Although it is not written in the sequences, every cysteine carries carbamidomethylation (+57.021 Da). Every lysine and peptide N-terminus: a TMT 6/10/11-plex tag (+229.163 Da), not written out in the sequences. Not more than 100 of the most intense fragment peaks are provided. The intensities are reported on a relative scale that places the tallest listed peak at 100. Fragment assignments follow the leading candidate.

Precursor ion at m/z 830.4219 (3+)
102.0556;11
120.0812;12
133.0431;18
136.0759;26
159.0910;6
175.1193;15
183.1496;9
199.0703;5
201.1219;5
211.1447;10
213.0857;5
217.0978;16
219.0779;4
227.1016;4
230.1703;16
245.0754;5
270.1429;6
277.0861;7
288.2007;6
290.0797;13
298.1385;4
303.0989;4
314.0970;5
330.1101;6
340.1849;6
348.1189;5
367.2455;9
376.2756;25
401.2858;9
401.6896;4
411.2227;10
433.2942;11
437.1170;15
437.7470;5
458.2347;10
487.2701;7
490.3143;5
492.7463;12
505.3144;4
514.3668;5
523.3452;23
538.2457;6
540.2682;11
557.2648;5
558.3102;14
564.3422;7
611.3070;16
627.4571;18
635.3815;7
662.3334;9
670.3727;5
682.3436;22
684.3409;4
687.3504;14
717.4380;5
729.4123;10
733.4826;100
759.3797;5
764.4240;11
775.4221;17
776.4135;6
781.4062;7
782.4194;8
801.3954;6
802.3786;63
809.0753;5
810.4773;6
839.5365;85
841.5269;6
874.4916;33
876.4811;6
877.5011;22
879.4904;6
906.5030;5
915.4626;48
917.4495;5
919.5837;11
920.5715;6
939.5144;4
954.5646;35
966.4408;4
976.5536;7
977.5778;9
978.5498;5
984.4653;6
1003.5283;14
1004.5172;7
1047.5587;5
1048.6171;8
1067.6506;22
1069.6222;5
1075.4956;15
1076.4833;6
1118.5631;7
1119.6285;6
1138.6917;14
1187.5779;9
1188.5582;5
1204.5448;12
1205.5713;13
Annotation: 102.0556 (imm(E)); 133.0431 (imm(C(cam))); 175.1193 (y1); 230.1703 (tag ion); 288.2007 (y2); 401.2858 (y3); 437.1170 (internal-CEM(+15.99)); 487.2701 (b3); 514.3668 (y4); 558.3102 (b4); 627.4571 (y5); 687.3504 (b5); 802.3786 (b6); 839.5365 (y7); 915.4626 (b7); 954.5646 (y8); 1067.6506 (y9); 1075.4956 (b8); 1138.6917 (y10); 1204.5448 (b9)
Peptide candidates:
1. GEAAEDLCEM(+15.99)ALDPDLLLLR, high, 99%
Chemical formula: C103[13C]4H178N25[15N]O37S2 | Monoisotopic mass: 2488.2392 Da | Precursor error: +1.9 ppm | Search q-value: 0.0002 | Measured neutral mass: 2488.244 Da

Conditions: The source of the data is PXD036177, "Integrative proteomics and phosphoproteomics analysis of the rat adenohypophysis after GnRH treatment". Derived from Rattus norvegicus. Sample conditions: material: adenohypophysis; multiplexed conditions: negative control and GnRH (gonadorelin) treated. Digestion: trypsin. Data were collected with HCD fragmentation on Q Exactive HF.